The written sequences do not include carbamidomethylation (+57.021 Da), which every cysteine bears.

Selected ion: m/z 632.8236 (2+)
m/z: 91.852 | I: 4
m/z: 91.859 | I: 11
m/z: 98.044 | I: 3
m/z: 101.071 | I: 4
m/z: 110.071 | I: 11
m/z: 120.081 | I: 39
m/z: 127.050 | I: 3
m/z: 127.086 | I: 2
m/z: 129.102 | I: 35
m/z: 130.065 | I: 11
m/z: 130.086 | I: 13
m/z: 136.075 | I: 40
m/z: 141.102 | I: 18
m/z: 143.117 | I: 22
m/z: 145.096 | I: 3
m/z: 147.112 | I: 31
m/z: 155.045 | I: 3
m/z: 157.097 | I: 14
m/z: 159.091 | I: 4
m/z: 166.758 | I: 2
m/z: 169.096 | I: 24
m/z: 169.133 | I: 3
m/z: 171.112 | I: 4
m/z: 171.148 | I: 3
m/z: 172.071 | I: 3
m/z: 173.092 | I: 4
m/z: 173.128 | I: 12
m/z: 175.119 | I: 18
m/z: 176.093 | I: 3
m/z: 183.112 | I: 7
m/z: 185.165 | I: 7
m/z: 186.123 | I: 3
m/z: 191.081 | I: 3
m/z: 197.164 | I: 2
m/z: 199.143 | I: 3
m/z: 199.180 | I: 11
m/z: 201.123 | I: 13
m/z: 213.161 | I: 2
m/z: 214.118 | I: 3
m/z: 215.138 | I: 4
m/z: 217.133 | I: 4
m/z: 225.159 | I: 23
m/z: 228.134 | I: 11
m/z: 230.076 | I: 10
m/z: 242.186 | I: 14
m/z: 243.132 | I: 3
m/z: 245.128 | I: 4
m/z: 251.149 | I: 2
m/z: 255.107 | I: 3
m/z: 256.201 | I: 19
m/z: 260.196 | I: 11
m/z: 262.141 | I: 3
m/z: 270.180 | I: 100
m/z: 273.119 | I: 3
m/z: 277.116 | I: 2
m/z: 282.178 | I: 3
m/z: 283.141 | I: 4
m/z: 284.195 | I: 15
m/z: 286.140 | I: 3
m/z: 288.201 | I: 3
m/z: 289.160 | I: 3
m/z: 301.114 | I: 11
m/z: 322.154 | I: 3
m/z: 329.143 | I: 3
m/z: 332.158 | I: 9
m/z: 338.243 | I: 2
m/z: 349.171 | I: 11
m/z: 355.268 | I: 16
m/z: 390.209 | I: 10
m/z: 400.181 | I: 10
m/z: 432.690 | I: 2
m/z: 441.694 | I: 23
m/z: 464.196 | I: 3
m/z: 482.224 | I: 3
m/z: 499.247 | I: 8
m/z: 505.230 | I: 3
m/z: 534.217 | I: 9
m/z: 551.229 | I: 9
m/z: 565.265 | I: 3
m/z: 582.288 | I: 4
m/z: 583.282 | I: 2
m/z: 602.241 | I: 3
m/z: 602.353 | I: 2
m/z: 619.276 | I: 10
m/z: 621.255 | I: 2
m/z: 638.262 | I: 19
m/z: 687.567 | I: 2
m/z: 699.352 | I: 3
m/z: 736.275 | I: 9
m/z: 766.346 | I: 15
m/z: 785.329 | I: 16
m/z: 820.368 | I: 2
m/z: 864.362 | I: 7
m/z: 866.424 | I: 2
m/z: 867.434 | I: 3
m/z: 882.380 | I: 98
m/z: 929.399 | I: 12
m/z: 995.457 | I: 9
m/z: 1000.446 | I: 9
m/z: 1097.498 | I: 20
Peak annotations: 147.11 (y1 +K); 262.14 (y2 +D); 349.17 (y3 +S); 464.20 (y4 +D); 551.23 (y5 +S); 638.26 (y6 +S); 785.33 (y7 +F); 882.38 (y8 +P); 441.69 (y8++); 995.46 (y9 +L); 583.28 (y11++ +GL); 157.10 (b2 +VG); 270.18 (b3 +L); 130.09 (y1-NH3); 864.36 (y8-H2O); 432.69 (y8-H2O++); 129.10 (a2); 242.19 (a3); 143.12 (GL-CO internal); 171.11 (GL internal); 217.13 (PF-CO internal); 245.13 (PF internal); 284.20 (GLL internal); 332.16 (PFS internal); 534.22 (PFSSD internal); 120.08 (immonium F)
Candidate peptides: {"VGLLPFSSDSDK": "99%"}
Elemental formula: C56H89N13O20
Matched intensity: 50%
Bond coverage: 11 of 11
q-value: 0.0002
Organism: Saccharomyces cerevisiae
Observed mass: 1263.633 Da

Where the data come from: Taxon: Saccharomyces cerevisiae. Sample conditions: strain: S288c (ATCC 204508); material: tryptic digest of whole cells with spiked-in protein digests; spike-in mixture: sample 1. Protease used: trypsin. Mass spectrometer: Q Exactive. Fragmentation method: HCD.